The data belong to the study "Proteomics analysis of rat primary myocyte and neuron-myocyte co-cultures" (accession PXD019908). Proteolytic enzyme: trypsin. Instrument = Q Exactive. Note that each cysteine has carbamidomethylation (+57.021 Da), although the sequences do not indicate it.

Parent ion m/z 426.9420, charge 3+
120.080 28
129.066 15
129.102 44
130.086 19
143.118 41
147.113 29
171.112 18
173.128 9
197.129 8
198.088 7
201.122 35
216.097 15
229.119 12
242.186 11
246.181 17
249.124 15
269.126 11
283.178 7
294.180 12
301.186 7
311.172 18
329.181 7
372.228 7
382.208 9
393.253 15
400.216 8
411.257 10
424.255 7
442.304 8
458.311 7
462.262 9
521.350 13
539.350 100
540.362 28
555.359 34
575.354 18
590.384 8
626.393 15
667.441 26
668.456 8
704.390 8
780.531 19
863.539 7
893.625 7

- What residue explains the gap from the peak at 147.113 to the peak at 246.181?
  The residue matching the gap of 99.068 is valine (V), residue mass 99.068.

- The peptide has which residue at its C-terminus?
  K, lysine.

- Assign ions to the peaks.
  147.113 = y_1 | 246.181 = y_2 | 173.128 = y_3++ | 442.304 = y_4 | 539.350 = y_5 | 667.441 = y_6 | 780.531 = y_7 | 893.625 = y_8 | 590.384 = y_12++ | 171.112 = b_2 | 129.102 = y_1-H2O | 130.086 = y_1-NH3 | 143.118 = a_2 | 198.088 = internal-GAS-H2O | 216.097 = internal-GAS | 294.180 = internal-PPV | 329.181 = internal-GASL

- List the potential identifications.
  {"VAGASLLKPPVVK": "almost certain, 99%"}

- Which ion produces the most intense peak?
  m/z 539.350 represents y_5, namely the last 5 residues (PPVVK), charge 1+.

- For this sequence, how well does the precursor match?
  The theoretical m/z is 426.9430, which gives an error of -2.3 ppm.